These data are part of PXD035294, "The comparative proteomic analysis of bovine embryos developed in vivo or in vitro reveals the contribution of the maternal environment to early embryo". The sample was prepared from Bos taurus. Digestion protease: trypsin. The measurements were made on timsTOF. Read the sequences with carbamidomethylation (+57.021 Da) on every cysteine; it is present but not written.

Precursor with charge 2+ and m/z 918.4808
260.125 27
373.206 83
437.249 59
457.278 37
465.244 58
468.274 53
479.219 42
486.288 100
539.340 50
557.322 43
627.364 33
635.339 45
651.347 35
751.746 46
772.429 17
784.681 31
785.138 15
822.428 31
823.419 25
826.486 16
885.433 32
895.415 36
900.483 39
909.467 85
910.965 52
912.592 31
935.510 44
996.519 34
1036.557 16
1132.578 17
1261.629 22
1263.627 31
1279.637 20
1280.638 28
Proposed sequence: TASLLAENTLSTSTLASR
Reliability: 0.90
PTMs: none
Chemical formula: C76H134N22O30
Explained intensity: 45%
Cleavages seen: 7 of 17
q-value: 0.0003
Source protein: DNA-dependent protein kinase catalytic subunit (PRKDC, E1BLB6)
Location: 3303-3320
Taxon: Bos taurus
Neutral mass: 1834.947 Da
Stretches of unproven order: T1-S3, E7-N8, S11-R18
Fragment matches:
- y8, 822.43
- y9, 935.51
- y10, 1036.56
- y12, 1279.64
- b3, 260.13
- b4, 373.21
- b5, 486.29
- b6, 557.32
- y11-18, 1132.58
- y12-18, 1261.63
- b5-18, 468.27
- b10-18, 996.52
- parent-18^2, 909.47
- y12 iso1, 1280.64